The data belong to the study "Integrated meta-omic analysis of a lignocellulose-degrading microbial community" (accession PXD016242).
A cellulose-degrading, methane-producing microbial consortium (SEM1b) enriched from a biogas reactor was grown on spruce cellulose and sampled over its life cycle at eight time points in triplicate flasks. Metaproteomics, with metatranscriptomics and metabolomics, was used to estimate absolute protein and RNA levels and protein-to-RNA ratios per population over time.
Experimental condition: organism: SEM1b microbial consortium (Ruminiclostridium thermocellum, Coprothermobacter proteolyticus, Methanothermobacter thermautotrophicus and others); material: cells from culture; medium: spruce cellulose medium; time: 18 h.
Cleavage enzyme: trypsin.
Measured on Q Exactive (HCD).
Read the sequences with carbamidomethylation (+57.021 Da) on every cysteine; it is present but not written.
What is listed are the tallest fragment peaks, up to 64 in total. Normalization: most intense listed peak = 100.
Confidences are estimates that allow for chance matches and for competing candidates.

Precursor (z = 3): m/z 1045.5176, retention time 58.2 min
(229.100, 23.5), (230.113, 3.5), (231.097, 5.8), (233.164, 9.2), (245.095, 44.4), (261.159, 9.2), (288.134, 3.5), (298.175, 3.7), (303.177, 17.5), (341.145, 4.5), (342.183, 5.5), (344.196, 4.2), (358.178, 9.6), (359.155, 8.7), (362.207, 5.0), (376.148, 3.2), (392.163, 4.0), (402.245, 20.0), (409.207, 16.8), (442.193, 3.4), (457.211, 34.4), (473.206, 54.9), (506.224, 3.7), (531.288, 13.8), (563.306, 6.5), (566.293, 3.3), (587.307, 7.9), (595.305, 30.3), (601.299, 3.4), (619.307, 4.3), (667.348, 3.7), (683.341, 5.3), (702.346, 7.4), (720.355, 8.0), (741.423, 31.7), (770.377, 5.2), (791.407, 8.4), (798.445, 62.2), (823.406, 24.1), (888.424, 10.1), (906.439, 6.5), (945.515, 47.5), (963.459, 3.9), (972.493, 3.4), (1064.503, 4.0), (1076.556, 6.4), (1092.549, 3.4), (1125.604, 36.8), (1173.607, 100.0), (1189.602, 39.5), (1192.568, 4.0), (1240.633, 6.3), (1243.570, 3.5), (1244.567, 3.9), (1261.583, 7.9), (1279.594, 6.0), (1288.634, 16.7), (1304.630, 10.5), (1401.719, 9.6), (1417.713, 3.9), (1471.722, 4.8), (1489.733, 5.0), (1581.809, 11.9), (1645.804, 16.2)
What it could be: {"LFTEQTWGTQSPLPM(+15.99)LDPMFGPIEVGAR": "95%", "LFTEQTWGTQSPLPMLDPM(+15.99)FGPIEVGAR": "5%"}
Theoretical neutral mass: 3133.5253 Da
Backbone bonds with an ion: 20 of 27
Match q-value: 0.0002
From protein: Membrane protease subunit, stomatin/prohibitin family, contains C-terminal Zn-ribbon domain (Cthe_1756, A3DG98)
Residues: 102-129
Organism: Acetivibrio thermocellus
Order not fixed by the main ion series: L1-F2, E4-Q5, P12-L13, P14-M15, P22-I23, G26-R28
Ion assignments (top candidate):
(229.100, 23.5) [int PM], (230.113, 3.5) [int QT], (231.097, 5.8) [int TE], (233.164, 9.2) [a2], (245.095, 44.4) [int PM(+15.99)], (261.159, 9.2) [b2], (288.134, 3.5) [int TW], (298.175, 3.7) [int SPL], (303.177, 17.5) [y3], (341.145, 4.5) [int TEQ-H2O], (342.183, 5.5) [?], (344.196, 4.2) [b3-H2O], (358.178, 9.6) [int LPM(+15.99)], (359.155, 8.7) [int TEQ], (362.207, 5.0) [b3], (376.148, 3.2) [?], (392.163, 4.0) [?], (402.245, 20.0) [y4], (409.207, 16.8) [?], (442.193, 3.4) [?], (457.211, 34.4) [int LDPM], (473.206, 54.9) [int PM(+15.99)LD], (506.224, 3.7) [int FTEQ], (531.288, 13.8) [y5], (563.306, 6.5) [?], (566.293, 3.3) [?], (587.307, 7.9) [y11(2+)], (595.305, 30.3) [?], (601.299, 3.4) [b5-H2O], (619.307, 4.3) [b5], (667.348, 3.7) [?], (683.341, 5.3) [int PLPM(+15.99)LD], (702.346, 7.4) [b6-H2O], (720.355, 8.0) [b6], (741.423, 31.7) [y7], (770.377, 5.2) [?], (791.407, 8.4) [y15-CH4SO(2+)], (798.445, 62.2) [y8], (823.406, 24.1) [y15(2+)], (888.424, 10.1) [b7-H2O], (906.439, 6.5) [b7], (945.515, 47.5) [y9], (963.459, 3.9) [b8], (972.493, 3.4) [?], (1064.503, 4.0) [b9], (1076.556, 6.4) [y10], (1092.549, 3.4) [?], (1125.604, 36.8) [?], (1173.607, 100.0) [y11], (1189.602, 39.5) [?], (1192.568, 4.0) [b10], (1240.633, 6.3) [?], (1243.570, 3.5) [?], (1244.567, 3.9) [?], (1261.583, 7.9) [b11-H2O], (1279.594, 6.0) [b11], (1288.634, 16.7) [y12], (1304.630, 10.5) [?], (1401.719, 9.6) [y13], (1417.713, 3.9) [?], (1471.722, 4.8) [b13-H2O], (1489.733, 5.0) [b13], (1581.809, 11.9) [y15-CH4SO], (1645.804, 16.2) [y15]